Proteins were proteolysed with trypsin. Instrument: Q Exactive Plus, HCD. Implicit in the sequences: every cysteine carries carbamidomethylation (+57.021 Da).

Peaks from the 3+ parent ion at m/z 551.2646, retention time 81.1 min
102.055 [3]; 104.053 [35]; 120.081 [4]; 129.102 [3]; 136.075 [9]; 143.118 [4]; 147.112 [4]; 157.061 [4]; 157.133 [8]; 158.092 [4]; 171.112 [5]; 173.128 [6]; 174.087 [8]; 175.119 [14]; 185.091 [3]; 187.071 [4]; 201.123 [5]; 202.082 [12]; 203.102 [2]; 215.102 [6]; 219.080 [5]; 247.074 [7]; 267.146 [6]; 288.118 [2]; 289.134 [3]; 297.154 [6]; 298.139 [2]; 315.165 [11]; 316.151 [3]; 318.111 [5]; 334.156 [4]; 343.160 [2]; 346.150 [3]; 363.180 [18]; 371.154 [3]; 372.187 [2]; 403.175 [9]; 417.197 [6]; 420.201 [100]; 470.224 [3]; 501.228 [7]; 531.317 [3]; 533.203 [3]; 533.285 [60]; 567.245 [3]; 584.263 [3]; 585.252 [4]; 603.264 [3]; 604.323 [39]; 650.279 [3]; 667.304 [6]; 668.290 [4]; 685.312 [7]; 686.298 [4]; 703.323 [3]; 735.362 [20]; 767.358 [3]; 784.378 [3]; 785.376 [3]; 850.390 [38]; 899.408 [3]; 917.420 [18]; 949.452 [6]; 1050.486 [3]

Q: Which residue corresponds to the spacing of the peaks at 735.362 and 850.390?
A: Delta = 115.028; match: aspartate (D) (residue mass 115.027).

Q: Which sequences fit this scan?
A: NSLGETTVDMAIGGMR 0.99

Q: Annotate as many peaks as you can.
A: immonium E 102.055 | immonium M 104.053 | internal LG-CO 143.118 | y1-NH3 158.092 | internal LG 171.112 | internal SL-CO 173.128 | a2 174.087 | y1 175.119 | internal TT-H2O 185.091 | internal GE 187.071 | internal SL 201.123 | b2 202.082 | internal TT 203.102 | internal VD 215.102 | internal DM-CO 219.080 | internal DM 247.074 | y5++ 267.146 | internal GET 288.118 | y2-NH3 289.134 | b3-H2O 297.154 | b3-NH3 298.139 | b3 315.165 | internal TVD 316.151 | internal DMA 318.111 | y3-NH3 346.150 | y3 363.180 | b4 372.187 | y4-NH3 403.175 | internal TTVD 417.197 | y4 420.201 | b5 501.228 | y5 533.285 | b6-H2O 584.263 | b6-NH3 585.252 | y6 604.323 | b7-H2O 685.312 | b7-NH3 686.298 | b7 703.323 | y7 735.362 | b8-H2O 784.378 | b8-H2O iso1 785.376 | y8 850.390 | b9-H2O 899.408 | b9 917.420 | y9 949.452

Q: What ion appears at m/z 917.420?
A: m/z 917.420: b9, the first 9 residues (NSLGETTVD), charge 1+.

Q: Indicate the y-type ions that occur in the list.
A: y1, y3, y4, y5, y6, y7, y8 and y9.

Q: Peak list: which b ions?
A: b2, b3, b4, b5, b7 and b9.